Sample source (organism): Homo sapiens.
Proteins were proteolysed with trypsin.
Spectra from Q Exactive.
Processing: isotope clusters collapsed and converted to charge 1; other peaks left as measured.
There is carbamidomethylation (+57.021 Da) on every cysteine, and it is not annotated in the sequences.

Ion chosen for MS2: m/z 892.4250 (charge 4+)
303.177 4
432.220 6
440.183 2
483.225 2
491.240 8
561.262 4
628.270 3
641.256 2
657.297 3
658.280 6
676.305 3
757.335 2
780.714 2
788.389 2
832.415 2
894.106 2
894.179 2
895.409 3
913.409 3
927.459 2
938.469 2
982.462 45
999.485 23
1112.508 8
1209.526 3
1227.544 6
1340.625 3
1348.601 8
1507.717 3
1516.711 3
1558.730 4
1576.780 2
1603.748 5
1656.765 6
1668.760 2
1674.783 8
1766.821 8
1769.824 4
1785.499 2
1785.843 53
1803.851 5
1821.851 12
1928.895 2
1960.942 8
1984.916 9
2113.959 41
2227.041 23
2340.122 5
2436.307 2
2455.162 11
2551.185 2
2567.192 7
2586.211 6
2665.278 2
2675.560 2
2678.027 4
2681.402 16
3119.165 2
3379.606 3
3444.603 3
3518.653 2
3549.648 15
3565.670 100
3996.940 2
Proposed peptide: not identified
Neutral mass: 3565.671 Da